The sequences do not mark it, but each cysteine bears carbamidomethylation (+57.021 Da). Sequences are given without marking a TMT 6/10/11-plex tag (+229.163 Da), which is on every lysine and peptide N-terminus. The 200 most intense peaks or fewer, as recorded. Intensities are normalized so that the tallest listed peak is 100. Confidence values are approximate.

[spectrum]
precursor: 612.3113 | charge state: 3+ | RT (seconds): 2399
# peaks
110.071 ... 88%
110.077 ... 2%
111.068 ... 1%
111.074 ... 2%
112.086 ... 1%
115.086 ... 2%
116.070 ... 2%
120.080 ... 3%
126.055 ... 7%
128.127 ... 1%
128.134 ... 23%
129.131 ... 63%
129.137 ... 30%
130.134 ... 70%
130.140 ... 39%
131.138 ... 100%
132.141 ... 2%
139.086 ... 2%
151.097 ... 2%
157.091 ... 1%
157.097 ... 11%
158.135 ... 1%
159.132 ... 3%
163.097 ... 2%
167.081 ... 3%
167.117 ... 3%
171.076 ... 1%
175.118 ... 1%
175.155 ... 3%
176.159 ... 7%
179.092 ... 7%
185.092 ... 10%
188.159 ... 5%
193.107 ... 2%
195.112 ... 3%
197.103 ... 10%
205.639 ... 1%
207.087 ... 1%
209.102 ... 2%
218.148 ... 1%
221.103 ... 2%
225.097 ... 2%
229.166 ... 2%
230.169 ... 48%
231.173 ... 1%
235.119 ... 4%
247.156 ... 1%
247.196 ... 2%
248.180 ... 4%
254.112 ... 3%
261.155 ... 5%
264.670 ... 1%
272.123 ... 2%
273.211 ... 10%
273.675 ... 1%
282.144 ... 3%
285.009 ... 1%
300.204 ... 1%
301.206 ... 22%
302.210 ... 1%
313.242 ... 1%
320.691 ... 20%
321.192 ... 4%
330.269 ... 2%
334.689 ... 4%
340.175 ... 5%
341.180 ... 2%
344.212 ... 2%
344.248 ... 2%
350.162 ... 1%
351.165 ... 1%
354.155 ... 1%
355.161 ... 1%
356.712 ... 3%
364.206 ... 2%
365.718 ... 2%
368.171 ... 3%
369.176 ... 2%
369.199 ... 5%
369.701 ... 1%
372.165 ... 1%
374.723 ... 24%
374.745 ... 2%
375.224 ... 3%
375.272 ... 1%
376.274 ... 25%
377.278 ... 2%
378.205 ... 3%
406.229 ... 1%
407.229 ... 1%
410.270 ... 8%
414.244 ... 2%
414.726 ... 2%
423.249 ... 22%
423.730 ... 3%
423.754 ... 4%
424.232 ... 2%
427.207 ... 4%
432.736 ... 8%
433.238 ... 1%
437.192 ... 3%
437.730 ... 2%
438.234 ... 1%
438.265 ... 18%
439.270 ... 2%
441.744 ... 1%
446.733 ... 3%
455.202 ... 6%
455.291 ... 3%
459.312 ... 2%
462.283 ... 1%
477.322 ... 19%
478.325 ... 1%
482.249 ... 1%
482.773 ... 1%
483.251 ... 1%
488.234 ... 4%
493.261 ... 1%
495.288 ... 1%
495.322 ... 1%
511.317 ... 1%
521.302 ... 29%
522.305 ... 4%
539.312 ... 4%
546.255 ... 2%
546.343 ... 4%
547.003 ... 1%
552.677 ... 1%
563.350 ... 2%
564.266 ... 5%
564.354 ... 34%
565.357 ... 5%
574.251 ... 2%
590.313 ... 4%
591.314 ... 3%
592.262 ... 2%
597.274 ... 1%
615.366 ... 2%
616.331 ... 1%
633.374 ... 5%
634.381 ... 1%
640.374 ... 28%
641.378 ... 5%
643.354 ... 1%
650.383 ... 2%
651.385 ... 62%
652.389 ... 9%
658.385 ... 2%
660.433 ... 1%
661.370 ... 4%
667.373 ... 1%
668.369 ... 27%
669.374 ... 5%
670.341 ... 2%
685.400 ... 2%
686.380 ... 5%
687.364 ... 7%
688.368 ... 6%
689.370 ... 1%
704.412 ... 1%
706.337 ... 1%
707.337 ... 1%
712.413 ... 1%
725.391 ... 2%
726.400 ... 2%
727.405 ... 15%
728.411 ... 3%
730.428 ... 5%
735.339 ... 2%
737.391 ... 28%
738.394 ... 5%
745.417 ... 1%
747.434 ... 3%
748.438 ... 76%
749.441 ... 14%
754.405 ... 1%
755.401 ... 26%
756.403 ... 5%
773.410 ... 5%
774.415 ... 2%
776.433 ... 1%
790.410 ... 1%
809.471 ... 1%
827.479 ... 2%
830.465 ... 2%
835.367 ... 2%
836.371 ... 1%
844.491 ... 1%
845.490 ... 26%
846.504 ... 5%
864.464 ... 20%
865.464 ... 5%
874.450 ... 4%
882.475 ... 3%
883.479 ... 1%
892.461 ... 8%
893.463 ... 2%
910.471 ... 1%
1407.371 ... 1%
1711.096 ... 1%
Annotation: 376.274 is y1 +K, 477.322 is y2 +T, 564.354 is y3 +S, 651.385 is y4 +S, 748.438 is y5 +P, 374.723 is y5^2+, 845.490 is y6 +P, 423.249 is y6^2+, 301.206 is b1 +A, 438.265 is b2 +H, 539.312 is b3 +T, 686.380 is b4 +F, 459.312 is y2-18, 546.343 is y3-18, 273.675 is y3-18^2+, 633.374 is y4-18, 730.428 is y5-18, 365.718 is y5-18^2+, 827.479 is y6-18, 414.244 is y6-18^2+, 482.773 is y7-18^2+, 521.302 is b3-18, 261.155 is b3-18^2+, 668.369 is b4-18, 334.689 is b4-18^2+, 755.401 is b5-98, 835.367 is b5-18, 378.205 is b5-98^2+, 892.461 is b6-98, 446.733 is b6-98^2+, 273.211 is a1, 410.270 is a2, 511.317 is a3, 658.385 is a4, 157.097 is int. PS-28, 167.081 is int. PS-18, 167.117 is int. PP-28, 185.092 is int. PS, 195.112 is int. PP, 235.119 is int. HP, 254.112 is int. PSS-18, 272.123 is int. PSS, 282.144 is int. PPS, 369.176 is int. PPSS, 110.071 is imm. H, 120.080 is imm. F, 230.169 is cleaved tag, 128.127 is reporter ion, 128.134 is reporter ion, 129.131 is reporter ion, 129.137 is reporter ion, 130.134 is reporter ion, 130.140 is reporter ion, 131.138 is reporter ion, 111.074 is imm. H 13C, 132.141 is reporter ion 13C, 231.173 is cleaved tag 13C, 302.210 is b1 13C, 375.224 is y5^2+ 13C, 377.278 is y1 13C, 423.754 is y6^2+ 13C, 439.270 is b2 13C, 478.325 is y2 13C, 522.305 is b3-18 13C, 565.357 is y3 13C, 634.381 is y4-18 13C, 652.389 is y4 13C, 669.374 is b4-18 13C, 749.441 is y5 13C, 756.403 is b5-98 13C, 836.371 is b5-18 13C, 893.463 is b6-98 13C
Plausible peptides:
  AHTFS[Phospho]HPPSSTK (confidence 0.65)
  AHT[Phospho]FSHPPSSTK (confidence 0.30)
Too few site-determining ions to place the modification firmly.
Observed mass: 1833.912 Da

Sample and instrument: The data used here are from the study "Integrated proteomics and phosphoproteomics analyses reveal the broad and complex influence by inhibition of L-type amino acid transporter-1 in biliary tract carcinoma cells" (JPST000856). Biological source: Homo sapiens. Digestion protease: trypsin. The instrument was Q Exactive.